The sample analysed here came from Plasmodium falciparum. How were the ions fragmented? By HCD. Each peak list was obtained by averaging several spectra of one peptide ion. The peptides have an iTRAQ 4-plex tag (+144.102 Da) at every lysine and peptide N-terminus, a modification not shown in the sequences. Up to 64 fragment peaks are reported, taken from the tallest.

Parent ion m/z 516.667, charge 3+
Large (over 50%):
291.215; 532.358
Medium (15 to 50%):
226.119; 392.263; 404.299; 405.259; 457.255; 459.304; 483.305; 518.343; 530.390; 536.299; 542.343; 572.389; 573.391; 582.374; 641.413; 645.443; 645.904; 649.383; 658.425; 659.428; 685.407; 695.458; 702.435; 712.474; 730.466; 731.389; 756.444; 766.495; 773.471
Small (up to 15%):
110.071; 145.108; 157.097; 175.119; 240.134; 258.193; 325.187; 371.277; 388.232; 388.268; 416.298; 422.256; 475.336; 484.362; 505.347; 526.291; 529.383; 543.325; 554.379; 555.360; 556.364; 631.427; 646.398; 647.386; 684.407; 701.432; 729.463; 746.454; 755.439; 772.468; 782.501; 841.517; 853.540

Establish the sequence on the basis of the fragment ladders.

The precursor has m/z 516.667 and charge 3+, which gives a neutral mass of 1546.979 Da.

The y-ion series, read from the C-terminus, with a start of 19.018 (water plus a proton):
y1 291.215: +272.197 = K(+144.10)
y2 404.299: +113.084 = L/I
y3 475.336: +71.037 = A
y4 532.358: +57.022 = G
y5 645.443: +113.085 = L/I
y6 782.501: +137.058 = H
y7 853.540: +71.039 = A
Last y -> MH+ (whole peptide): 694.45 = a gap (residues unknown)

b series, N-terminal end first, starting from the mass of a proton (1.007):
b1 258.193: +257.186 = L/I with the terminal +144.10
b3 483.305: +225.112 = a gap that could be P + Q
b4 582.374: +99.069 = V
b5 695.458: +113.084 = L/I
b6 766.495: +71.037 = A

Reading, N- to C-terminus: L<gap 225.112>VLAHLGALK (unresolved stretches are given as masses). L = Leu or Ile.

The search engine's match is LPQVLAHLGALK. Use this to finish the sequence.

225.112 Da is PQ, whose residues add up to 225.111.
Calculated mass 1546.980 Da; observed 1546.979 Da.

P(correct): 0.99
Annotation:
532.358 → y4
291.215 → y1
645.443 → y5
766.495 → b6
582.374 → b4
404.299 → y2
645.904 → y11^2+
695.458 → b5
483.305 → b3
145.108 → intact tag
782.501 → y6
475.336 → y3
325.187 → int(PQV)
110.071 → imm H
853.540 → y7
258.193 → b1
554.379 → a4
646.398 → y11^2+ iso1